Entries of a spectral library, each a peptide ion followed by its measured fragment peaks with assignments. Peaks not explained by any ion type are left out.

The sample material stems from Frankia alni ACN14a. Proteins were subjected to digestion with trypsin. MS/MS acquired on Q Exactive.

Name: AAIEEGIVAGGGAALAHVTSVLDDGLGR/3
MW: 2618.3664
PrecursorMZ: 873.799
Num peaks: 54
185.13 70 internal AI
215.14 74 internal IE-CO
232.14 66 y2
241.08 65 internal EE-H2O
243.13 225 internal IE
256.17 302 b3
259.09 104 internal EE
270.18 49 internal GIV
298.10 52 internal EEG-H2O
300.16 76 internal EGI
313.18 60 internal GAAL
316.11 142 internal EEG
357.21 56 a4
372.18 115 internal IEE
385.21 146 b4
402.25 732 y4
429.20 143 internal IEEG
514.25 82 b5
517.27 422 y5
543.28 104 a6
553.26 134 b6-H2O
571.27 399 b6
632.30 150 y6
634.83 146 y12 2+
656.36 144 a7
666.35 56 b7-H2O
670.35 178 y13 2+
684.36 230 b7
726.90 59 y14 2+
745.38 203 y7
762.42 78 y15 2+
783.42 101 b8
826.45 107 y17 2+
844.45 115 y8
854.95 195 y18 2+
883.46 832 y19 2+
918.98 999 y20 2+
931.49 266 y9
959.51 55 y21-H2O 2+
1025.06 174 y22 2+
1032.53 901 y10
1053.57 547 y23 2+
1109.09 73 y24-H2O 2+
1118.10 271 y24 2+
1131.59 639 y11
1174.11 98 y25-NH3 2+
1182.62 180 y25 2+
1250.65 52 y12-H2O
1268.66 747 y12
1339.70 570 y13
1452.78 207 y14
1523.82 128 y15
1765.92 101 y19
1836.97 77 y20
Assignment confidence: 99%

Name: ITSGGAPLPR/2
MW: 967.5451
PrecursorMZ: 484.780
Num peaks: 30
70.07 190 Imm-P
74.06 79 Imm-T
86.10 999 Imm-L/I
101.07 38 internal GA-CO
112.09 31 Imm-R-NH3
129.07 56 internal GA
141.10 34 internal AP-CO
158.09 24 y1-NH3
161.09 38 internal TS-CO
169.10 41 internal AP
171.08 40 internal TS-H2O
175.12 238 y1
184.07 34 internal SGG-H2O
187.14 388 a2
189.09 42 internal TS
197.13 124 b2-H2O
202.08 61 internal SGG
215.14 189 b2
226.12 20 internal GAP
255.14 92 y2-NH3
272.17 68 y2
273.12 46 internal SGGA
284.16 27 b3-H2O
368.71 23 y8-H2O 2+
482.31 284 y4
553.35 40 y5
610.37 67 y6
667.39 146 y7
754.42 513 y8
855.47 101 y9
Assignment confidence: 99%

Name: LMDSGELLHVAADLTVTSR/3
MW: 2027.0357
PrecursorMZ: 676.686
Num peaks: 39
175.12 71 y1
187.07 38 internal GE
201.12 26 internal TV
203.07 34 internal DS
209.14 77 internal HV-CO
217.14 999 a2
237.14 85 internal HV
245.13 184 b2
247.08 56 internal MD
251.15 58 internal LH
262.15 42 y2
274.10 67 internal SGE
300.15 82 internal GEL
346.17 28 y3-NH3
350.22 38 internal LHV
360.16 75 b3
363.20 96 y3
364.23 37 internal LLH
387.19 60 internal SGEL
389.13 153 internal DSGE
462.27 76 y4
563.31 160 y5
585.32 278 y11 2+
633.26 29 b6
641.86 43 y12 2+
698.40 38 y13 2+
724.36 78 b14-H2O 2+
791.43 214 y7
834.95 210 y16 2+
862.46 282 y8
883.96 71 b17 2+
892.46 522 y17 2+
915.49 28 y9-H2O
933.50 966 y9
957.98 199 y18 2+
1032.57 595 y10
1169.63 562 y11
1282.71 166 y12
1395.81 36 y13
Assignment confidence: 99%

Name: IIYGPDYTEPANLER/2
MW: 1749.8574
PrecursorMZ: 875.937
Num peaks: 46
127.09 28 internal GP-CO
136.08 258 Imm-Y
155.08 28 internal GP
175.12 130 y1
185.09 29 internal PD-CO
199.18 571 a2
213.09 164 internal PD
221.09 33 internal YG
227.18 391 b2
249.16 32 internal IY-CO
270.11 140 internal GPD
277.15 24 internal IY
287.14 16 y2-NH3
304.16 39 y2
334.18 51 internal IYG
376.15 86 internal PDY
390.24 29 b3
394.16 20 internal YTE
433.17 138 internal YGPD
447.26 51 b4
477.20 26 internal PDYT
531.29 42 y4
602.32 25 y5
606.24 44 internal PDYTE
643.81 50 y11-H2O 2+
652.81 186 y11 2+
672.31 51 y12-H2O 2+
681.32 69 y12 2+
682.35 51 y6-NH3
699.38 999 y6
753.85 18 y13-H2O 2+
754.34 31 y13-NH3 2+
762.85 53 y13 2+
810.41 24 y7-H2O
828.42 336 y7
911.46 22 y8-H2O
912.45 10 y8-NH3
929.47 640 y8
1092.53 353 y9
1207.56 147 y10
1304.61 446 y11
1343.63 17 y12-H2O
1344.61 19 y12-NH3
1361.63 465 y12
1506.68 10 y13-H2O
1524.70 320 y13
Assignment confidence: 99%

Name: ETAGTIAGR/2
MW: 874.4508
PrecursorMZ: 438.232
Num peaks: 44
74.06 172 Imm-T
84.04 296 Imm-E-H2O
86.10 595 Imm-L/I
101.07 135 internal AG-CO
102.06 242 a1
112.09 107 Imm-R-NH3
129.07 135 internal AG
131.08 82 internal GT-CO
145.10 175 internal TA-CO
155.08 99 internal TA-H2O
158.09 129 y1-NH3
159.08 199 internal GT
173.09 135 internal TA
175.12 999 y1
187.14 81 internal TI-CO
197.13 80 internal TI-H2O
203.10 474 a2
212.10 157 internal TAG-H2O
213.09 577 b2-H2O
215.11 75 y2-NH3
215.14 71 internal TI
230.11 132 internal TAG
231.10 221 b2
232.14 277 y2
250.15 81 y5-H2O 2+
250.64 110 y5-NH3 2+
278.66 240 y6-H2O 2+
279.16 257 y6-NH3 2+
284.12 231 b3-H2O
286.15 102 y3-NH3
303.18 880 y3
314.18 136 y7-H2O 2+
314.67 342 y7-NH3 2+
341.14 110 b4-H2O
416.26 588 y4
442.19 137 b5-H2O
499.30 83 y5-H2O
517.31 309 y5
556.32 164 y6-H2O
557.31 227 y6-NH3
574.33 719 y6
627.35 85 y7-H2O
628.34 116 y7-NH3
645.37 489 y7
Assignment confidence: 99%